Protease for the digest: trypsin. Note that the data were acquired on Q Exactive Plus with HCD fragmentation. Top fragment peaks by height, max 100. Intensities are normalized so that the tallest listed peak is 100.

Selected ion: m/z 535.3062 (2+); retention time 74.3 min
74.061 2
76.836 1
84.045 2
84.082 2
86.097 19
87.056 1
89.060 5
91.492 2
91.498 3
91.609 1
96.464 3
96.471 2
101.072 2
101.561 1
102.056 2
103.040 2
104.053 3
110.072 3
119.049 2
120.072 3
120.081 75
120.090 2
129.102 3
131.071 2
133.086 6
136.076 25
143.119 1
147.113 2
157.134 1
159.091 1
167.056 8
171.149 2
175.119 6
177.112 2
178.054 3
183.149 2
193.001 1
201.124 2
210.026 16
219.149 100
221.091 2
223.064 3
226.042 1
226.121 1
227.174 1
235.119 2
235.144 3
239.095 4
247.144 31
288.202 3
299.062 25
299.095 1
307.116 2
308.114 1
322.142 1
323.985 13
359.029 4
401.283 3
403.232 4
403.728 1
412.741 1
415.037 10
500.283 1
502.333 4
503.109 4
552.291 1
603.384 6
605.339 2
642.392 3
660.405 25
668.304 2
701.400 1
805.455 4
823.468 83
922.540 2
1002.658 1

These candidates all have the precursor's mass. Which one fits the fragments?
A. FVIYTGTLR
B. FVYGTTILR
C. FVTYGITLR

FVYGTTILR (B).

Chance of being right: 99%
Peaks accounted for: y1 at 175.119; y2 at 288.202; y3 at 401.283; y4 at 502.333; y5 at 603.384; y6 at 660.405; y7 at 823.468; y8 at 922.540; b2 at 247.144; y6-H2O at 642.392; y7-H2O at 805.455; y7-H2O²⁺ at 403.232; y7-NH3²⁺ at 403.728; a2 at 219.149; internal YG at 221.091; internal IL at 227.174; internal YGT at 322.142; Imm-T at 74.061; Imm-L/I at 86.097; Imm-F at 120.081; Imm-Y at 136.076